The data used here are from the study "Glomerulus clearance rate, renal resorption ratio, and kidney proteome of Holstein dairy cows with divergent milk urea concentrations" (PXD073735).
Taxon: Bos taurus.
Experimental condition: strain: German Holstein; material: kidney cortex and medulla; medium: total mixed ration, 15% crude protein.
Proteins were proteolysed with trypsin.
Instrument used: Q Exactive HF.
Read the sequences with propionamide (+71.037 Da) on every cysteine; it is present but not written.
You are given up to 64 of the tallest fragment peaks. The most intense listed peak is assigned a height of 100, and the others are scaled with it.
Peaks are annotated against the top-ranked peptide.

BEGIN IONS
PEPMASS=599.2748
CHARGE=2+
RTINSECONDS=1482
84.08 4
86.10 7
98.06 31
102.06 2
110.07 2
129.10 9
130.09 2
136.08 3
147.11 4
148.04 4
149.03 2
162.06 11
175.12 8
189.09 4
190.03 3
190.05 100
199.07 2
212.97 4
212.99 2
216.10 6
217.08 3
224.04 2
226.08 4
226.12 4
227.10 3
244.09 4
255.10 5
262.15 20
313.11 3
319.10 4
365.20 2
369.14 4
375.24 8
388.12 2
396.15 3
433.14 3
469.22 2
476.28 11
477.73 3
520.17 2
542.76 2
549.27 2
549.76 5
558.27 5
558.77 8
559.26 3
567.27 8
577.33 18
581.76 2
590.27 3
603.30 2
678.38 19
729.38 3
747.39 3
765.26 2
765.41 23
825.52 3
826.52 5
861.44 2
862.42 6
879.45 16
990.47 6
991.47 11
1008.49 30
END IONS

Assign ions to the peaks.
y1+	175.12
y2+	262.15
y3+	375.24
y4+	476.28
y5+	577.33
y6+	678.38
y7+	765.41
y8+	879.45
y9+	1008.49
b1+	190.05
b2+	319.10
b3+	433.14
b4+	520.17
y8-H2O+	861.44
y8-NH3+	862.42
y9-H2O+	990.47
y9-NH3+	991.47
b2-CH4SO+	255.10
b3-CH4SO+	369.14
a1+	162.06
prec-H2O++	590.27
internal ST	189.09
internal EN-CO	216.10
internal EN-H2O	226.08
internal EN	244.09
immonium L/I	86.10
immonium E	102.06

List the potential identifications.
1. (+42.01)-M(+15.99)ENSTTTISR	99%